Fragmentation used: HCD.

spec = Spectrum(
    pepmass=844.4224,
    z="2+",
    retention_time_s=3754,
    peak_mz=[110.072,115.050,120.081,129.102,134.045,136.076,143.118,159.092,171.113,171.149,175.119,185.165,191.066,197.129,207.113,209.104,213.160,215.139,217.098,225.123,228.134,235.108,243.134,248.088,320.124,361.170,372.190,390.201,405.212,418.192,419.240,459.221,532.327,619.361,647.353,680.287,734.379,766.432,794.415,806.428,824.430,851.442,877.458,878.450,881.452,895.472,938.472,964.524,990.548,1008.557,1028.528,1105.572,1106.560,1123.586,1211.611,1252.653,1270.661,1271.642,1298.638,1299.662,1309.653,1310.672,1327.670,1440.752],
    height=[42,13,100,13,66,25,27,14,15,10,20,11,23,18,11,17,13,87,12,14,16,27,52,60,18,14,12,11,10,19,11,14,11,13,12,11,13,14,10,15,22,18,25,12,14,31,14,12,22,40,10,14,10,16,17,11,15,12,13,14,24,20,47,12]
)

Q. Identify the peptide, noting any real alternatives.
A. ELFSPLHALN[+0.9840]FGIGGD (0.99)

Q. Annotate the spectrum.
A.
110.07	imm H
115.05	internal GG
120.08	imm F
134.05	y1
143.12	internal GI-CO
171.11	internal GI
191.07	y2
207.11	internal FS-CO
209.10	internal HA
215.14	a2
217.10	internal FS-H2O
225.12	b2-H2O
228.13	internal GIG
235.11	internal FS
243.13	b2
248.09	y3
320.12	internal N[+0.9840]FG
361.17	y4
372.19	b3-H2O
390.20	b3
418.19	y5
419.24	internal PLHA
459.22	b4-H2O
532.33	internal PLHAL
647.35	internal PLHALN[+0.9840]
680.29	y7
806.43	b7-H2O
824.43	b7
877.46	b8-H2O
895.47	b8
990.55	b9-H2O
1008.56	b9
1105.57	b10-H2O
1106.56	b10-NH3
1123.59	b10
1211.61	y12
1252.65	b11-H2O
1270.66	b11
1298.64	y13
1309.65	b12-H2O
1327.67	b12
1440.75	b13

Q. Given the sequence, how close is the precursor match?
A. +2.9 ppm, based on a calculated m/z of 844.4199.

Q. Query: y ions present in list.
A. y1, y2, y3, y4, y5, y7, y12 and y13.